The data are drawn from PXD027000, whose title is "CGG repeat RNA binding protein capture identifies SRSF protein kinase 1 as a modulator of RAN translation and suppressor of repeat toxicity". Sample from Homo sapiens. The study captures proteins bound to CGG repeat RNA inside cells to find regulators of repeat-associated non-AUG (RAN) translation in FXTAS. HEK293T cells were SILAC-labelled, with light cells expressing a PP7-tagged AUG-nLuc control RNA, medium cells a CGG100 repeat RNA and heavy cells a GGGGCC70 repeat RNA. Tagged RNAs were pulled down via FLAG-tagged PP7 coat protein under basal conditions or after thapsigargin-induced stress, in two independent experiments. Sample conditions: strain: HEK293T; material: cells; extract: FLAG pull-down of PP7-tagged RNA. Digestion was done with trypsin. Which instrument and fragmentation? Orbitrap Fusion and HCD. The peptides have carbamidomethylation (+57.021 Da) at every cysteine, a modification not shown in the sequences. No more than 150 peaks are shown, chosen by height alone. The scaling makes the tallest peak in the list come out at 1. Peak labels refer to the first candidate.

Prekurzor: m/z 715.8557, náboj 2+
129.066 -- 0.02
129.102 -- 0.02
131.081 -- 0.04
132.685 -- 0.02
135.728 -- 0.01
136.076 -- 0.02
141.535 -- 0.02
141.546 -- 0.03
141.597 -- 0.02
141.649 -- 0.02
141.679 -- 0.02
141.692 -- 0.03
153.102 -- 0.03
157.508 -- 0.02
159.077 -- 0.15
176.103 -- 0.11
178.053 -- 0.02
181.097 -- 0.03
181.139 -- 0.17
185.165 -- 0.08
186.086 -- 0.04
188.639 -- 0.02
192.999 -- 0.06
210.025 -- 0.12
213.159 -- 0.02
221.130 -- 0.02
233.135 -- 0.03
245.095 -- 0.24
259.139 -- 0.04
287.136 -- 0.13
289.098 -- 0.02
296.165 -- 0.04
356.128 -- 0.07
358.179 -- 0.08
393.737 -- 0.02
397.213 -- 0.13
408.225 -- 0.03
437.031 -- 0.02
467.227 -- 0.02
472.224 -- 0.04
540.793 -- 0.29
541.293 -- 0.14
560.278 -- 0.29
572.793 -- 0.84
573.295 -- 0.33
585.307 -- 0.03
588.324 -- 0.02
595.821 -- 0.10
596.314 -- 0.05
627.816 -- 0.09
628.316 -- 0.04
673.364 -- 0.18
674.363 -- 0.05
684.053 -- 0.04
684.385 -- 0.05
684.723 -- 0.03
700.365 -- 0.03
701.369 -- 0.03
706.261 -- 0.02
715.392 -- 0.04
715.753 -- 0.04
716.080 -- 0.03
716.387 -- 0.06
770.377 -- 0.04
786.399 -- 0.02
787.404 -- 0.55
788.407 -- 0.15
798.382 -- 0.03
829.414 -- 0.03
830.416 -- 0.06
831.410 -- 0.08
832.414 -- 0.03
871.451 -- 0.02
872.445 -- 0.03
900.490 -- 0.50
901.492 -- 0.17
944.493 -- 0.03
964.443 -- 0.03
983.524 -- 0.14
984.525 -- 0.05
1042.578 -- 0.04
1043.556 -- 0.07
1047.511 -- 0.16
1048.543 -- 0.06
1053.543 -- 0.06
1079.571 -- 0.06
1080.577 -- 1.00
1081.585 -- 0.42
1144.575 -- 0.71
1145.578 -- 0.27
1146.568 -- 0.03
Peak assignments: y1 = 181.139, y2 = 296.165, y3 = 397.213, y4 = 560.278, y5 = 673.364, y6 = 787.404, y7 = 900.490, y9 = 1144.575, y9^2 = 572.793, b2 = 159.077, b3 = 287.136, y6-17 = 770.377, y8-64 = 983.524, y9-64 = 1080.577, y9-64^2 = 540.793, y10-18^2 = 627.816, b5-64 = 467.227, a2 = 131.081, a3 = 259.139, GQ internal = 186.086, PM[+15.9949] internal = 245.095, PM[+15.9949]I internal = 358.179, PM[+15.9949]IN internal = 472.224, PM[+15.9949]INL internal = 585.307, Y immonium = 136.076, y9-64^2 isotope = 541.293, y9^2 isotope = 573.295, y10-18^2 isotope = 628.316, y5 isotope = 674.363, y6 isotope = 788.407, y7 isotope = 901.492, y8-64 isotope = 984.525, y9-64 isotope = 1081.585, y9 isotope = 1145.578
Best candidate: TGQPM[+15.9949]INLYTDR[+6.0201] (near certain)
Mass error: +0.1 ppm | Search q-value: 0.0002 | Species: Homo sapiens | Precursor neutral mass: 1429.697 Da | Order not shown by the fragments: T1-G2, P4-M5